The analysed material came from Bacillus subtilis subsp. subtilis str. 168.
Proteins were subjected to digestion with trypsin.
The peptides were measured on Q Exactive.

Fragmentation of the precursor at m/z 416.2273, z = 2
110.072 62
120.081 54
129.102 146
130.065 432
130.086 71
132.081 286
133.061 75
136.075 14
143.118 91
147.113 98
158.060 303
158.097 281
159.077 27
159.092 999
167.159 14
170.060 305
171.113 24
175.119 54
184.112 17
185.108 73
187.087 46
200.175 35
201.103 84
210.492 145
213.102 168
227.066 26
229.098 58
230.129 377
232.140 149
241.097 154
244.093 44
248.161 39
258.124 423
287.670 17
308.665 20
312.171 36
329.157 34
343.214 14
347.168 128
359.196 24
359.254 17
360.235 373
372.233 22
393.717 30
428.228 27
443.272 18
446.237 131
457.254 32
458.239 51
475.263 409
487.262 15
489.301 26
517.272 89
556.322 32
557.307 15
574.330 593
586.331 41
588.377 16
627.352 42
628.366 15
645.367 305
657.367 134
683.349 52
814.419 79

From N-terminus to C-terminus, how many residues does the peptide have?
It contains 7 residues.

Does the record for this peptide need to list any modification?
Yes, modified as follows: deamidation on N4.

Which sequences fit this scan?
WAVN[Deamidated]GRK (confidence 99%)

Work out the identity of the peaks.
[(129.102, "y1-H2O+"), (130.086, "y1-NH3+"), (143.118, "int AV-CO"), (147.113, "y1+"), (159.092, "imm W"), (171.113, "int AV"), (230.129, "a2+"), (258.124, "b2+"), (287.670, "y5++"), (329.157, "int N[Deamidated]GR"), (360.235, "y3+"), (428.228, "int VN[Deamidated]GR"), (457.254, "y4-H2O+"), (458.239, "y4-NH3+"), (475.263, "y4+"), (557.307, "y5-NH3+"), (574.330, "y5+"), (645.367, "y6+")]